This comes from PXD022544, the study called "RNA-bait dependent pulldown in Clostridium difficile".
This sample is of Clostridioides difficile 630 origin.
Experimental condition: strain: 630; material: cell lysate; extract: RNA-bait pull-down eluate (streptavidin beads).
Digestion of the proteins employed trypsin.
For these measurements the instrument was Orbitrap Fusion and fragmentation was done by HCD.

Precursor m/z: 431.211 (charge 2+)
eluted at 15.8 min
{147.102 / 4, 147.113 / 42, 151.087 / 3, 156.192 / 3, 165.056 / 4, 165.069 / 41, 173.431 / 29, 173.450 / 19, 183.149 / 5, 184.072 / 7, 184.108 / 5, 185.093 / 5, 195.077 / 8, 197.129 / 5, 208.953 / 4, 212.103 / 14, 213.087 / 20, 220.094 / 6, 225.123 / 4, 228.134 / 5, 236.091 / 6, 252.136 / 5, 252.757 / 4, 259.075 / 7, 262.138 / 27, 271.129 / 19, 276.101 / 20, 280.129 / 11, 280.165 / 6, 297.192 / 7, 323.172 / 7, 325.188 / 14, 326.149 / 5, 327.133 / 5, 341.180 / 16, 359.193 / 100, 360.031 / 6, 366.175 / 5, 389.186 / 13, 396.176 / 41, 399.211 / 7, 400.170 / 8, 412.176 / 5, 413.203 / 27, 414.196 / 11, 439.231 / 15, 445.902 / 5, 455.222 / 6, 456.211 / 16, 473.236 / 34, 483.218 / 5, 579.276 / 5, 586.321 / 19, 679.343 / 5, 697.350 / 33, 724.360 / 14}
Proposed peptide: M[+15.9949]QINPDK
Confidence: 99%
Not ruled out: nothing close
Chemical formula: C35H60N10O13S
Monoisotopic mass: 860.4062 Da
Intensity explained: 54%
Source protein: Polyribonucleotide nucleotidyltransferase (pnp, Q18BI4)
Location: 560-566
Taxon: Clostridioides difficile
Observed mass: 860.407 Da
Annotation: 147.113 (y(1)), 185.093 (internal PD-CO), 212.103 (b(2)-CH4SO), 213.087 (internal PD), 228.134 (internal IN), 259.075 (b(2)-NH3), 262.138 (y(2)), 276.101 (b(2)), 325.188 (b(3)-CH4SO), 327.133 (internal NPD), 341.180 (y(3)-H2O), 359.193 (y(3)), 389.186 (b(3)), 399.211 (prec-CH4SO^2), 439.231 (b(4)-CH4SO), 455.222 (y(4)-H2O), 456.211 (y(4)-NH3), 473.236 (y(4)), 586.321 (y(5)), 697.350 (y(6)-NH3)